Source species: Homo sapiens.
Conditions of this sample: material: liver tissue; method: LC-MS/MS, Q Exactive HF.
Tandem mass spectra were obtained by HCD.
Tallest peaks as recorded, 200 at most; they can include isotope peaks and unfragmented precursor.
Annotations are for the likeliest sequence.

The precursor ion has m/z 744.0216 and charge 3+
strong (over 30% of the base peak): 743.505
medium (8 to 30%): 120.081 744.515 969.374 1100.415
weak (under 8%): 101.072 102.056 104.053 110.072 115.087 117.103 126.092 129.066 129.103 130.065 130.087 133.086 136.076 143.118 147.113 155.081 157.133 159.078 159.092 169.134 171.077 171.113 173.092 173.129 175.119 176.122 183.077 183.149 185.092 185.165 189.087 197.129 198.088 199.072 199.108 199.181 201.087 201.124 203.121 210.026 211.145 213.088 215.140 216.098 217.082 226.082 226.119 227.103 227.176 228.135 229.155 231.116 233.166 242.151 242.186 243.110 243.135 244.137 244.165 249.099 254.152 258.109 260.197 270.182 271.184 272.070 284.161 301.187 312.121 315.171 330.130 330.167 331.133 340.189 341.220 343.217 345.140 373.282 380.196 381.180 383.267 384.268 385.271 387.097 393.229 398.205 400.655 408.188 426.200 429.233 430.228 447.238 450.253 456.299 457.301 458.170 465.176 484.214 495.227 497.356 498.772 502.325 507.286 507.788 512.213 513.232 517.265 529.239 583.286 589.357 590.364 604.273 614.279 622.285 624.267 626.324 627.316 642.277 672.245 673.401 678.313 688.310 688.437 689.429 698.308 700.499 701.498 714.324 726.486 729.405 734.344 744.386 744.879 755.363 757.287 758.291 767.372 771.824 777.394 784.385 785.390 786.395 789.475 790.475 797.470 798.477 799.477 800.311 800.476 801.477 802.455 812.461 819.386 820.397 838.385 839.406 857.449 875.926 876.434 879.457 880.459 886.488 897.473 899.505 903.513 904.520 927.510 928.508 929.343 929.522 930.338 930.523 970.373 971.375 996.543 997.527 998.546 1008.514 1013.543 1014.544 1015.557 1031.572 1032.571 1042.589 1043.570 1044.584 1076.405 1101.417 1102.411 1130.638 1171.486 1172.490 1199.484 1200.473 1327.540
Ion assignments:
147.113 y_1
260.197 y_2
373.282 y_3
502.325 y_4
589.357 y_5
789.475 y_7
903.513 y_8
1031.572 y_9
1130.638 y_10
272.070 b_2
387.097 b_3
642.277 b_5
757.287 b_6
969.374 b_8
1100.415 b_9
1199.484 b_10
1327.540 b_11
771.824 b_13++
129.103 y_1-H2O
130.087 y_1-NH3
242.186 y_2-H2O
886.488 y_8-NH3
1014.544 y_9-NH3
507.286 y_9-H2O++
1171.486 a_10
173.129 int(TV-CO)
185.092 int(DP-CO)
189.087 int(SE-CO)
198.088 int(NT-H2O)
199.072 int(SE-H2O)
199.181 int(LI-CO)
201.124 int(TV)
203.121 int(MV-CO)
213.088 int(DP)
215.140 int(EL-CO)
216.098 int(NT)
217.082 int(SE)
227.176 int(LI)
228.135 int(VQ)
231.116 int(MV)
243.110 int(QN)
243.135 int(EL)
330.167 int(SEL)
429.233 int(VSEL)
484.214 int(RDPD)
101.072 immonium Q
102.056 immonium E
104.053 immonium M
244.137 int(EL) M+1
507.788 y_9-H2O++ M+1
590.364 y_5 M+1
758.291 b_6 M+1
790.475 y_7 M+1
904.520 y_8 M+1
970.373 b_8 M+1
971.375 b_8 M+2
1032.571 y_9 M+1
1101.417 b_9 M+1
1172.490 a_10 M+1
Peptide: [-17.0265]-QC[+57.0215]DVRDPDMVQNTVSELIK
Confidence: near certain
Modifications: cyclisation to pyroglutamate on the N-terminus and carbamidomethylation on C2
Calculated monoisotopic mass: 2229.0406 Da
Matched intensity: 35%
Neutral mass: 2229.043 Da
Order not shown by the fragments: Q1-C2, V4-R5, P7-D8